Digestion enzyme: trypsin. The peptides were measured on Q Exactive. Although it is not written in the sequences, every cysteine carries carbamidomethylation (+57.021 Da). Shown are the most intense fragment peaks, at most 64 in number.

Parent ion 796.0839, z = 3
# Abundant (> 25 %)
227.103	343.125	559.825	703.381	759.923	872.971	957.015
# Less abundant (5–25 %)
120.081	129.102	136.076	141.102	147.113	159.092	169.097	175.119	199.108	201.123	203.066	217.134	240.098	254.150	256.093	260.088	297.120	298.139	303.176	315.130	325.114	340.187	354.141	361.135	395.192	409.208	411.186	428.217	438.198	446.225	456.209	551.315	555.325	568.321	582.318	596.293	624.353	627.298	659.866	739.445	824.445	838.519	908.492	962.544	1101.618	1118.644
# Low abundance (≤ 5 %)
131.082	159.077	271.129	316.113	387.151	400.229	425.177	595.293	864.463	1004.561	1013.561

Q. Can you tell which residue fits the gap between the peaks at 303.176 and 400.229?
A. The interval measures 97.053 and matches proline (P), residue mass 97.053.

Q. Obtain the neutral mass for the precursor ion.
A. Using (m/z − 1.00728) × 3, the mass is 2385.230 Da.

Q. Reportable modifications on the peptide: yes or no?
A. No, none to report.

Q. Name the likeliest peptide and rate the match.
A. SDGTLPAPELSAEPPSLRPAPGAR
Estimated probability: 0.99

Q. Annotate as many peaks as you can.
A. {"GT-CO internal": 131.082, "PA-CO internal": 141.102, "GT internal": 159.077, "PA internal": 169.097, "y1": 175.119, "PE-CO internal": 199.108, "LS internal": 201.123, "b2": 203.066, "PE internal": 227.103, "b3": 260.088, "APE internal": 298.139, "y3": 303.176, "PEL internal": 340.187, "b4-H2O": 343.125, "b4": 361.135, "PAPE internal": 395.192, "y4": 400.229, "EPPS internal": 411.186, "b5-H2O": 456.209, "y11-NH3++": 551.315, "y11++": 559.825, "y6": 568.321, "y12++": 624.353, "PELSAE internal": 627.298, "y13++": 659.866, "y14++": 703.381, "y15++": 759.923, "y16++": 824.445, "y17-NH3++": 864.463, "y17++": 872.971, "y18++": 908.492, "y19++": 957.015, "y10-NH3": 1004.561, "y20++": 1013.561, "y11-NH3": 1101.618, "y11": 1118.644}

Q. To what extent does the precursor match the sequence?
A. The theoretical m/z is 796.0836, which gives an error of +0.4 ppm.